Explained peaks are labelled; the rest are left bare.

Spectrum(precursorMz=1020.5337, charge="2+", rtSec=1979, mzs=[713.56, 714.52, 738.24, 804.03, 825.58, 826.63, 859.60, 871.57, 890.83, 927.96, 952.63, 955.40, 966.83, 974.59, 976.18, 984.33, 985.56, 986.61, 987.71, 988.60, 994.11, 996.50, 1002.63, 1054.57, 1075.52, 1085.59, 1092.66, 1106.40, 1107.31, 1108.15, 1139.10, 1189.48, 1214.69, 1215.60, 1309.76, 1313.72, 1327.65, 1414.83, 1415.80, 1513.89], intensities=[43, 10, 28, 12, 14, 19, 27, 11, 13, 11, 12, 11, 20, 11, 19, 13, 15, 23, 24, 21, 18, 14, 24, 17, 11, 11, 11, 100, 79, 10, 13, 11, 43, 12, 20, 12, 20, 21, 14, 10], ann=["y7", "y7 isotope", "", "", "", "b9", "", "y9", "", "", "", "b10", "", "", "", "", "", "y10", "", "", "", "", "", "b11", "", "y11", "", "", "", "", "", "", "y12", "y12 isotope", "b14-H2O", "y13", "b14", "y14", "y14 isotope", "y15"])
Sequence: GQVGGQVTVEVDSAPGIDLAK
Certainty: 90%
Could also be: none
Precursor mass error: -0.3 ppm | Explained intensity: 36% | Bond coverage: 8 of 20 | From protein: Keratin, type I cytoskeletal 19 (A0A3Q2L5E0) | Location: 227-247 | Order not fixed by the main ion series: G1-Q6, S13-A14, P15-K21

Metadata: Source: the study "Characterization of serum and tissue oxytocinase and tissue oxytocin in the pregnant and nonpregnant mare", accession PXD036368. The sample material stems from Equus caballus. Proteolysis: trypsin. Acquisition was done on Orbitrap Fusion. MS2 resolution: low (0.5 m/z tolerance).